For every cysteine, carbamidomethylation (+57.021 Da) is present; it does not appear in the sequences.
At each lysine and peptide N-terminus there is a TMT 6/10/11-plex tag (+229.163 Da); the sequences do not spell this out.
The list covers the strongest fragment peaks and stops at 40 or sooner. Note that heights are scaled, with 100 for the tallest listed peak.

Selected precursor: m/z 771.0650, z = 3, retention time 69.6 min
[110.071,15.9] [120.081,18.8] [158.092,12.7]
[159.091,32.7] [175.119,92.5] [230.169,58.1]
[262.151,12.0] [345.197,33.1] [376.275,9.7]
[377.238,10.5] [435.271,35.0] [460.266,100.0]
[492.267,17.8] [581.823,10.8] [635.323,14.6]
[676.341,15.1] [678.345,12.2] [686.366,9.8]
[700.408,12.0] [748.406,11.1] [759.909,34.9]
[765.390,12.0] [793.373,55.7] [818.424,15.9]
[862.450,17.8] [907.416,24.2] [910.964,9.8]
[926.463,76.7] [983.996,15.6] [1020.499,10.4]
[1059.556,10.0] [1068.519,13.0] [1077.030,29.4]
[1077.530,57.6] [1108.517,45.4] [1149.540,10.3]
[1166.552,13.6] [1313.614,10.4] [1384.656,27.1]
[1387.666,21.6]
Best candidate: DFWDNLEKETDWVR
Probability correct: 99%
Competing matches: nothing close
Mods: only the fixed ones
Elemental formula: C100[13C]8H157N23[15N]2O31
Theoretical neutral mass: 2310.1686 Da
Precursor error: +2.0 ppm
Cleavages seen: 10 of 13
Source protein: Apolipoprotein A-I (Apoa1, Q00623)
Position in protein: 93-106
Neutral mass: 2310.173 Da
Order not fixed by the main ion series: K8-E9, T10-D11, W12-V13
Matched peaks:
120.081,immonium F
158.092,y(1)-NH3+
159.091,immonium W
175.119,y(1)+
230.169,cleaved tag
345.197,b(1)+
460.266,y(3)+
492.267,b(2)+
581.823,y(7)++
676.341,y(5)+
678.345,b(3)+
759.909,y(10)++
765.390,precursor-NH3+++
793.373,b(4)+
818.424,b(9)++
907.416,b(5)+
926.463,b(11)++
983.996,y(13)++
1020.499,b(6)+
1149.540,b(7)+
Likely also present: FEELNMDLFR, charge 2, m/z 771.90; its peaks: y(3)+ 435.271, b(3)+ 635.323, b(4)+ 748.406, b(5)+ 862.450, b(7)+ 1108.517, y(9)+ 1166.552

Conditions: The sample was sourced from Mus musculus. Sample details: strain: C57BL/6N; sex: male and female mixed in TMT set. The digestion used trypsin. The measurements used Orbitrap Exploris 240 as the mass spectrometer and HCD for fragmentation.